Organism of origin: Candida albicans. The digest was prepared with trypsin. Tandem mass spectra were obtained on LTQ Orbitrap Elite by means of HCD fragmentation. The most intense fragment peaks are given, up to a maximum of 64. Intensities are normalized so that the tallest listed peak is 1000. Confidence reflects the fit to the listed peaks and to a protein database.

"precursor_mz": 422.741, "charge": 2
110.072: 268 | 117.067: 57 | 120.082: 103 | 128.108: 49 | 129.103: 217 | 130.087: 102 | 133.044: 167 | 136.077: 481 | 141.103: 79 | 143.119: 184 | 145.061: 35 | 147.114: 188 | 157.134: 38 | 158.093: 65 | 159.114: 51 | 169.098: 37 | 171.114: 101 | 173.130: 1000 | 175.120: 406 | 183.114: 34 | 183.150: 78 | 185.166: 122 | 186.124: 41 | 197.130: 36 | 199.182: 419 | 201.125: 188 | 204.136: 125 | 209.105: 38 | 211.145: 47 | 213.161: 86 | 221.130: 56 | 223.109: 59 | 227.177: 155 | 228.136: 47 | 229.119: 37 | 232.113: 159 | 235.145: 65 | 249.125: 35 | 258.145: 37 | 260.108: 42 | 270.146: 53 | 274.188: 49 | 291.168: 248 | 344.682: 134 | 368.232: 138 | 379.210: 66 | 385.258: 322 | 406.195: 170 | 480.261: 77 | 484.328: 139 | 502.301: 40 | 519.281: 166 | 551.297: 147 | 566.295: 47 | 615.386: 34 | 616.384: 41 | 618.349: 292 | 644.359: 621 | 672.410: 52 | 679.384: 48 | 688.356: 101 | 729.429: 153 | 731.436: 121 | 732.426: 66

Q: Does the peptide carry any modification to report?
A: Yes. What should be reported: carbamidomethylation on C3.

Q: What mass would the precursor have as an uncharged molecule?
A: Neutral mass: 843.467 Da; formula: (m/z − 1.00728) × 2.

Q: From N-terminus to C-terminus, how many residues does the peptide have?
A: It contains 7 residues.

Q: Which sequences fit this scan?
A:
1. SIC[Carbamidomethyl]VPIR - very likely, 95%

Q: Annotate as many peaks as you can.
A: {"Imm-C(cam)": 133.044, "y1-NH3": 158.093, "a2": 173.130, "y1": 175.120, "b2-H2O": 183.114, "b2": 201.125, "y3-NH3": 368.232, "y3": 385.258, "y4": 484.328, "y5": 644.359}
Likely co-fragmented peptide: ILVLDSGK/2 at m/z 422.76, with y1 147.114, y2 204.136, b2 227.177, y3 291.168, y4 406.195, y5 519.281, y6 618.349, y7 731.436